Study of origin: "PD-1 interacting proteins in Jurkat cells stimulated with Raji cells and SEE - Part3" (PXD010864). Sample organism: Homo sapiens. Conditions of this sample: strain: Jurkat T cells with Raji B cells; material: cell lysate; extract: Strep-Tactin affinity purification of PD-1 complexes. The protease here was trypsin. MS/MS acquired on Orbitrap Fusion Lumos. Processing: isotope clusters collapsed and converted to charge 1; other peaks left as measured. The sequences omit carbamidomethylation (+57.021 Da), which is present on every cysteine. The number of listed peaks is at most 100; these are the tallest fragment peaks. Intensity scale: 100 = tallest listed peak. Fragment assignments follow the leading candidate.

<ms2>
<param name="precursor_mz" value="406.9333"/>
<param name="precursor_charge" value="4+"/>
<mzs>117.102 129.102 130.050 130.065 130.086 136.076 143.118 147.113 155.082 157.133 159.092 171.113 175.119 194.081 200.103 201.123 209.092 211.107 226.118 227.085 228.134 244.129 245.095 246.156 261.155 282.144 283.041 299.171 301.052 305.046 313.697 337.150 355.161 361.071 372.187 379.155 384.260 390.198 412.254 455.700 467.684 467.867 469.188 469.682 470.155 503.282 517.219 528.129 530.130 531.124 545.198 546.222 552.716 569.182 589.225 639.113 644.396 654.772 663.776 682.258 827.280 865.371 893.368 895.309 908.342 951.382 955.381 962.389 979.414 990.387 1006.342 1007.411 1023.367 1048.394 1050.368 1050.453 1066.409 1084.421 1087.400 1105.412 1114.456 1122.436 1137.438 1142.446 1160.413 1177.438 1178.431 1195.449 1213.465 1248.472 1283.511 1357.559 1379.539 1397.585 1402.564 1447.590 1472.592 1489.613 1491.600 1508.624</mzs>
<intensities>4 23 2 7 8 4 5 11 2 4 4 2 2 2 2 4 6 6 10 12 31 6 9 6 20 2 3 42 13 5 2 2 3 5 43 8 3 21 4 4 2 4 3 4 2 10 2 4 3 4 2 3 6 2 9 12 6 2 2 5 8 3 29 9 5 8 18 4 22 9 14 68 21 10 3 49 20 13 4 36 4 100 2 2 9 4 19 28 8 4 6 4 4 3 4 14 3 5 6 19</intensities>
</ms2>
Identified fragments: 129.102 (y1-H2O), 130.086 (y1-NH3), 147.113 (y1), 200.103 (internal-QA), 211.107 (b2-NH3), 228.134 (b2), 244.129 (y2-NH3), 261.155 (y2), 282.144 (b3-NH3), 299.171 (b3), 372.187 (y3-H2O), 384.260 (a4), 390.198 (y3), 412.254 (b4), 503.282 (y4), 654.772 (y11-H2O^2), 663.776 (y11^2), 865.371 (a8), 893.368 (b8), 979.414 (a9), 990.387 (b9-NH3), 1007.411 (b9), 1066.409 (y9-H2O), 1084.421 (y9), 1105.412 (b10-NH3), 1122.436 (b10), 1195.449 (y10-H2O), 1213.465 (y10), 1397.585 (y12), 1508.624 (y13-NH3)
Candidate: VQALEEANNDLENK + a calcium ion in place of two protons (+37.947 Da) (site open)
Estimated confidence: fairly high
Protein match: Keratin, type I cytoskeletal 9 (KRT9, P35527); Precursor neutral mass: 1623.704 Da